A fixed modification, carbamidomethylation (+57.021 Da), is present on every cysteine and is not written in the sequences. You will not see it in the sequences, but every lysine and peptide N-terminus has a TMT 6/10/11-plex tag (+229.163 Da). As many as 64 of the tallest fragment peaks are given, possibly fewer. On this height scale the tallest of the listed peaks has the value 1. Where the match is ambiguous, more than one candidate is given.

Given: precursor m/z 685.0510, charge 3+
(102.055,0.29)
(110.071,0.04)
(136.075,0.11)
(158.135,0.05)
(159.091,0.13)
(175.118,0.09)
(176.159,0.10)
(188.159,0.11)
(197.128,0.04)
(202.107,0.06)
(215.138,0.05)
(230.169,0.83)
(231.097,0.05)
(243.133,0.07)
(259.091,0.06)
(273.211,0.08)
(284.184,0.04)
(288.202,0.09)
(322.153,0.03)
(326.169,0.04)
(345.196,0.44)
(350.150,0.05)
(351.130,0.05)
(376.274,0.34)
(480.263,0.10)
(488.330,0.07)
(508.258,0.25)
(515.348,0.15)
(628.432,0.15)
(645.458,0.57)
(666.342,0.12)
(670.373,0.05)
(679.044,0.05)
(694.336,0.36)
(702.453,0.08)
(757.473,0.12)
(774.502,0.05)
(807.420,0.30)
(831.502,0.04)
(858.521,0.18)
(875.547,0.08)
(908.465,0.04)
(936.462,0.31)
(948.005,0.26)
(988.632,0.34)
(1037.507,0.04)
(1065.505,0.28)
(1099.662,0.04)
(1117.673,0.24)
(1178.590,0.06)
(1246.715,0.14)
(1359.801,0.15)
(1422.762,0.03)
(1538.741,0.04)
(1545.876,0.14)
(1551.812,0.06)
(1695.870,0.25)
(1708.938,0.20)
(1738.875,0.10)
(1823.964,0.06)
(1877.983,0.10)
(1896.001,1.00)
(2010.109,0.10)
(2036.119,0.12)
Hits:
- DYWLEELTELRK (confidence 99%)
Elemental formula: C89[13C]8H151N19[15N]2O27
Monoisotopic mass: 2052.1297 Da
Error: +0.7 ppm
Matched intensity: 69%
Bond coverage: 10 of 11
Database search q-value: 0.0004
Precursor neutral mass: 2052.131 Da
Fragment assignments:
(102.055,0.29) <imm(E)>
(110.071,0.04) <?>
(136.075,0.11) <imm(Y)>
(158.135,0.05) <?>
(159.091,0.13) <imm(W)>
(175.118,0.09) <?>
(176.159,0.10) <?>
(188.159,0.11) <?>
(197.128,0.04) <internal LT-H2O>
(202.107,0.06) <?>
(215.138,0.05) <internal LT>
(230.169,0.83) <whole tag>
(231.097,0.05) <internal TE>
(243.133,0.07) <internal LE>
(259.091,0.06) <internal EE>
(273.211,0.08) <?>
(284.184,0.04) <?>
(288.202,0.09) <?>
(322.153,0.03) <internal YW-CO>
(326.169,0.04) <?>
(345.196,0.44) <b1>
(350.150,0.05) <internal YW>
(351.130,0.05) <?>
(376.274,0.34) <y1>
(480.263,0.10) <a2>
(488.330,0.07) <?>
(508.258,0.25) <b2>
(515.348,0.15) <y2-NH3>
(628.432,0.15) <y3-NH3>
(645.458,0.57) <y3>
(666.342,0.12) <a3>
(670.373,0.05) <?>
(679.044,0.05) <prec-H2O+++>
(694.336,0.36) <b3>
(702.453,0.08) <?>
(757.473,0.12) <y4-NH3>
(774.502,0.05) <y4>
(807.420,0.30) <b4>
(831.502,0.04) <?>
(858.521,0.18) <y5-NH3>
(875.547,0.08) <y5>
(908.465,0.04) <a5>
(936.462,0.31) <b5>
(948.005,0.26) <?>
(988.632,0.34) <y6>
(1037.507,0.04) <a6>
(1065.505,0.28) <b6>
(1099.662,0.04) <y7-H2O>
(1117.673,0.24) <y7>
(1178.590,0.06) <b7>
(1246.715,0.14) <y8>
(1359.801,0.15) <y9>
(1422.762,0.03) <?>
(1538.741,0.04) <?>
(1545.876,0.14) <y10>
(1551.812,0.06) <?>
(1695.870,0.25) <?>
(1708.938,0.20) <y11>
(1738.875,0.10) <?>
(1823.964,0.06) <?>
(1877.983,0.10) <?>
(1896.001,1.00) <?>
(2010.109,0.10) <?>
(2036.119,0.12) <?>

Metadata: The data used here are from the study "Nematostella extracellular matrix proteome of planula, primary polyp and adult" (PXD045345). Organism(s): Nematostella vectensis. Sample details: material: decellularized mesoglea (extracellular matrix). Enzyme used for proteolysis: trypsin. Data were collected on Q Exactive.